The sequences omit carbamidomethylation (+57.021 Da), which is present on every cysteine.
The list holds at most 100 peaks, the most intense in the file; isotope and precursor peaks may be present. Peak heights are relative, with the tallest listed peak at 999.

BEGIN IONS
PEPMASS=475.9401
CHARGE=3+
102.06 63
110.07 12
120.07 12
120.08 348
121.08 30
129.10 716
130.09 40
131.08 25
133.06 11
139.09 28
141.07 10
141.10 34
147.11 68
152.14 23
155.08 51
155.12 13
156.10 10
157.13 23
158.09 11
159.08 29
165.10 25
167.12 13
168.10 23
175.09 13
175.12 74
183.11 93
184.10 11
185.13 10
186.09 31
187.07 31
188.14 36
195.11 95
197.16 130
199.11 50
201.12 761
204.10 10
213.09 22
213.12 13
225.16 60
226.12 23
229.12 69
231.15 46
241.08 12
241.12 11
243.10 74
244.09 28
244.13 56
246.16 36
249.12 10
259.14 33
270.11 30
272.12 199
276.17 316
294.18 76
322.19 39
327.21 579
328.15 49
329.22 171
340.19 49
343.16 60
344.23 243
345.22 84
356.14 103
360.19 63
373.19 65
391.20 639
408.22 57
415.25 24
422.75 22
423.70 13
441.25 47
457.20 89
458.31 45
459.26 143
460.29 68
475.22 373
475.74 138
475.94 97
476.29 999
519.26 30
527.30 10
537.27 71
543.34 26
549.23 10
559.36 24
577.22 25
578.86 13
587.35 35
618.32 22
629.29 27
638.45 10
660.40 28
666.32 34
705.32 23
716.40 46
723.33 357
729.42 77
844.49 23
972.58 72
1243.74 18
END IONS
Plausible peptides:
1. [Gln->pyro-Glu]-QASAIKKEELVAR 0.90
Modified residues: cyclisation to pyroglutamate on the N-terminus | Formula: C62H108N18O20 | Theoretical neutral mass: 1424.7987 Da | Mass error: -0.2 ppm | Explained intensity: 9% | Backbone bonds with an ion: 10 of 12 | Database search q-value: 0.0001 | Protein match: Secretogranin-1 (CHGB, P05060) | Protein positions: 204-216 | Taxon: Homo sapiens | Stretches of unproven order: Q1-A2, E9-L10
Peak assignments: 102.06 -> imm E, 155.08 -> a2+, 158.09 -> y1-NH3+, 175.12 -> y1+, 246.16 -> y2+, 270.11 -> b3+, 294.18 -> y5++, 345.22 -> y3+, 415.25 -> y11+++, 422.75 -> y7++, 475.94 -> precursor+++, 543.34 -> y9++, 578.86 -> y10++, 587.35 -> y5+, 716.40 -> y6+, 844.49 -> y7+, 972.58 -> y8+, 1243.74 -> y11+

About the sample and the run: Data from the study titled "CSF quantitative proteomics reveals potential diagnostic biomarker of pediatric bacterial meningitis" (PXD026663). Species of origin: Homo sapiens. The sample: material: cerebrospinal fluid. Proteolysis: trypsin. Acquisition was done on Q Exactive. Fragment m/z values are singly charged equivalents where a charge could be assigned, and as recorded otherwise.